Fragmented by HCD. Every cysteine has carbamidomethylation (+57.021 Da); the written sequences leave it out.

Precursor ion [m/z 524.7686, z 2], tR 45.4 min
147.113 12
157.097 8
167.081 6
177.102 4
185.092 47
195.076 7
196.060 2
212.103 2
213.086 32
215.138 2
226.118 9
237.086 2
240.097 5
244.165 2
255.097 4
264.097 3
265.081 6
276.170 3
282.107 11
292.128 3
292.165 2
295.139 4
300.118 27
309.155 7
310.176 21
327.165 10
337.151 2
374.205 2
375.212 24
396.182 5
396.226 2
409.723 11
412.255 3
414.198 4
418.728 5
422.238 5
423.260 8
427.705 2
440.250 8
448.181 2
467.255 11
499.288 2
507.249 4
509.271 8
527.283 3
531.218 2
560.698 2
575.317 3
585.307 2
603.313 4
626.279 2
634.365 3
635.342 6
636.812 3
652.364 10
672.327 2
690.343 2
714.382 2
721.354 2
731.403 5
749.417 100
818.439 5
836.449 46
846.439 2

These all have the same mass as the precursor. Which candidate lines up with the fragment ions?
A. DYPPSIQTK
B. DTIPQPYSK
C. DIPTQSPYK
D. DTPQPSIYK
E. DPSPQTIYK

DPSPQTIYK, candidate E.

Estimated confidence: almost certain
Assigned peaks: {"y6+": 749.417, "a2+": 185.092, "y7+": 836.449, "b2+": 213.086, "b3+": 300.118, "y6++": 375.212, "y2+": 310.176, "y1+": 147.113, "b3-H2O+": 282.107, "y7-H2O++": 409.723, "y8++": 467.255, "y5+": 652.364, "internal-PQT": 327.165, "internal-PQ": 226.118, "internal-PQTI": 440.250, "y3+": 423.260, "internal-PQT-H2O": 309.155, "b2-H2O+": 195.076, "y5-NH3+": 635.342, "y7-H2O+": 818.439, "y7++": 418.728, "y6-H2O+": 731.403, "internal-SPQT": 414.198, "internal-PQTIY": 603.313, "y2-H2O+": 292.165, "internal-TI": 215.138, "b7-H2O+": 721.354, "b6+": 626.279}